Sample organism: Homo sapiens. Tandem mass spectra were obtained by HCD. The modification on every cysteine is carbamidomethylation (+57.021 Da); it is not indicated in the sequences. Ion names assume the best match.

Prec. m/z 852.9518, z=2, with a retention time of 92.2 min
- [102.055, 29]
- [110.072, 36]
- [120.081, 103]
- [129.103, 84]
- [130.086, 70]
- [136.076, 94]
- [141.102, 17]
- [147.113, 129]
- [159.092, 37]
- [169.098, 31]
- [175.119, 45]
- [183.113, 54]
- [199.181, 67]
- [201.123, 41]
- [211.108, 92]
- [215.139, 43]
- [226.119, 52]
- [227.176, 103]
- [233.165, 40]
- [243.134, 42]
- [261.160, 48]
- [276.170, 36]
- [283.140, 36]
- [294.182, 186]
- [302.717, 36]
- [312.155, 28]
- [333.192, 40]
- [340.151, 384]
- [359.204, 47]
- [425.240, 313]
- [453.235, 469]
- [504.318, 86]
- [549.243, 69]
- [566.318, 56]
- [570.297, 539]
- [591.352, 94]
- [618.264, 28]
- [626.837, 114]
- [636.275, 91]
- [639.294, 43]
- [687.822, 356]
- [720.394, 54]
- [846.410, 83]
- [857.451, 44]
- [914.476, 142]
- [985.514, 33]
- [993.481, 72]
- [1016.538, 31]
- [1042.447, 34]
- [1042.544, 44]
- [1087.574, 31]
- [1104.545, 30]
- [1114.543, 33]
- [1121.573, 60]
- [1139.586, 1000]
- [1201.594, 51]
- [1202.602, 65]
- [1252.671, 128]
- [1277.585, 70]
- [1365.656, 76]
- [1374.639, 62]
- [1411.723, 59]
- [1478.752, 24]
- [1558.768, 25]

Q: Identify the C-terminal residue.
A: K, that is, lysine.

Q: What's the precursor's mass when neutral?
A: It is 1703.889 Da, since (m/z − 1.00728) × 2 gives that value.

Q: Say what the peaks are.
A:
| m/z | ion |
|---|---|
| 102.055 | imm(E) |
| 110.072 | imm(H) |
| 120.081 | imm(F) |
| 129.103 | y1-H2O |
| 130.086 | y1-NH3 |
| 147.113 | y1 |
| 183.113 | a2 |
| 199.181 | internal IL-CO |
| 211.108 | b2 |
| 215.139 | internal EI-CO |
| 226.119 | internal PQ |
| 227.176 | internal IL |
| 233.165 | internal IF-CO |
| 243.134 | internal EI |
| 261.160 | internal IF |
| 276.170 | y2-H2O |
| 283.140 | internal PQG |
| 294.182 | y2 |
| 312.155 | a3 |
| 340.151 | b3 |
| 425.240 | a4 |
| 453.235 | b4 |
| 504.318 | y4 |
| 549.243 | internal PQGHE |
| 566.318 | b5 |
| 570.297 | y10++ |
| 591.352 | y5 |
| 626.837 | y11++ |
| 636.275 | internal PQGHES |
| 720.394 | y6 |
| 857.451 | y7 |
| 914.476 | y8 |
| 985.514 | b9 |
| 1121.573 | y10-H2O |
| 1139.586 | y10 |
| 1201.594 | b11 |
| 1202.602 | b11 iso1 |
| 1252.671 | y11 |
| 1411.723 | b13 |

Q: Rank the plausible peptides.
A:
  (-17.03)-QVEILPQGHESPIFK (99%)